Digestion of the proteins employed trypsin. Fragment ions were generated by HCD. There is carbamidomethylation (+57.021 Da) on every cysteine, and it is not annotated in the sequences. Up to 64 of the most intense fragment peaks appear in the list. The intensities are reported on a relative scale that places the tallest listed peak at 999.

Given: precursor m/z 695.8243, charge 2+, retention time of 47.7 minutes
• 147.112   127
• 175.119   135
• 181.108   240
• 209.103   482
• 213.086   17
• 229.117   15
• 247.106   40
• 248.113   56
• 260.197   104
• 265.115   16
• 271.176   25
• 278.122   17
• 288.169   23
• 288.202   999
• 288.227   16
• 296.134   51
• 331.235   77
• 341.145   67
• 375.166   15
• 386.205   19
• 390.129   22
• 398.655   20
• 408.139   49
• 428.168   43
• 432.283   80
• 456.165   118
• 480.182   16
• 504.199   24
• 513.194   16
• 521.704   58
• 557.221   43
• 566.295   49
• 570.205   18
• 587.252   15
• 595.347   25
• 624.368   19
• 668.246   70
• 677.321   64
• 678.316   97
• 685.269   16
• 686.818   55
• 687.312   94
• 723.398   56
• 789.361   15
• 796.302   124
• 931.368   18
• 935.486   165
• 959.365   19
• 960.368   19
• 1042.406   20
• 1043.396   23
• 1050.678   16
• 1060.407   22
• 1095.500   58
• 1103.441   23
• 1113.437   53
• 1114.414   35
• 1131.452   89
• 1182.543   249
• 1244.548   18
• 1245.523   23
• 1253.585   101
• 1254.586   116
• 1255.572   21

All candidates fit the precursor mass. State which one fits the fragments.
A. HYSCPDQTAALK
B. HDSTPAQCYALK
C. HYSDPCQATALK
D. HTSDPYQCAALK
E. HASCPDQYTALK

Choose E, HASCPDQYTALK. b and y ions matched: 7 for A, 7 for B, 10 for C, 7 for D and 21 for E.

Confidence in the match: 99%
Peaks accounted for: [(147.112, "y1+"), (181.108, "a2+"), (209.103, "b2+"), (213.086, "int PD"), (247.106, "int YT-H2O"), (260.197, "y2+"), (265.115, "int YT"), (278.122, "b3-H2O+"), (296.134, "b3+"), (331.235, "y3+"), (341.145, "int PDQ"), (398.655, "b7++"), (428.168, "a4+"), (432.283, "y4+"), (456.165, "b4+"), (480.182, "b8++"), (521.704, "b9-H2O++"), (557.221, "b10-H2O++"), (595.347, "y5+"), (668.246, "b6+"), (686.818, "parent-H2O++"), (687.312, "parent-NH3++"), (723.398, "y6+"), (796.302, "b7+"), (931.368, "a8+"), (935.486, "y8+"), (959.365, "b8+"), (960.368, "b8+ isotope"), (1042.406, "b9-H2O+"), (1043.396, "b9-NH3+"), (1060.407, "b9+"), (1095.500, "y9+"), (1113.437, "b10-H2O+"), (1114.414, "b10-NH3+"), (1131.452, "b10+"), (1182.543, "y10+"), (1244.548, "b11+"), (1253.585, "y11+"), (1254.586, "y11+ isotope")]